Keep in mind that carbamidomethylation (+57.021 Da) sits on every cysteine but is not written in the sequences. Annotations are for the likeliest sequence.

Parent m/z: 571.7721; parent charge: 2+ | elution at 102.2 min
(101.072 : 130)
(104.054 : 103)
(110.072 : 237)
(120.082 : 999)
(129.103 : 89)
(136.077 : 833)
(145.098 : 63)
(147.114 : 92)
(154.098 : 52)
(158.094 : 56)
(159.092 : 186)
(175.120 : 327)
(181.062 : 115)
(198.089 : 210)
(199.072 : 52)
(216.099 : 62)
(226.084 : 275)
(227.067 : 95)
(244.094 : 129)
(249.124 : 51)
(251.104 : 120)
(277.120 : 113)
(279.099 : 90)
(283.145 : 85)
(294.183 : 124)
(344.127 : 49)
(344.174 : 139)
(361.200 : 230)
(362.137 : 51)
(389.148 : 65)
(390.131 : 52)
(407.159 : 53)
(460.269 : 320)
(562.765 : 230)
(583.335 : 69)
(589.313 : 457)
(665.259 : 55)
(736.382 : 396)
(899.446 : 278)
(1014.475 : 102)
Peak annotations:
101.072 a1
120.082 F immonium
136.077 Y immonium
158.094 y1-NH3
159.092 W immonium
175.120 y1
216.099 a2
226.084 b2-H2O
227.067 b2-NH3
244.094 b2
249.124 internal FE-CO
251.104 internal DY-CO
277.120 internal FE
279.099 internal DY
344.174 y2-NH3
361.200 y2
389.148 b3-H2O
390.131 b3-NH3
407.159 b3
460.269 y3
562.765 parent-H2O(2+)
589.313 y4
665.259 b5-H2O
736.382 y5
899.446 y6
1014.475 y7
First choice: QDYFEVWR - 0.99
PTMs: none
Calculated monoisotopic mass: 1141.5193 Da
Explained intensity: 81%
Bonds covered: 7 of 7
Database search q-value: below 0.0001
Order not fixed by the main ion series: none

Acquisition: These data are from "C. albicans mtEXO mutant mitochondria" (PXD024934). Derived from Candida albicans. The sample: material: isolated mitochondria; extract: FASP trypsin digest. Peptides were produced with trypsin as the protease. Instrument and fragmentation method: LTQ Orbitrap Elite, HCD.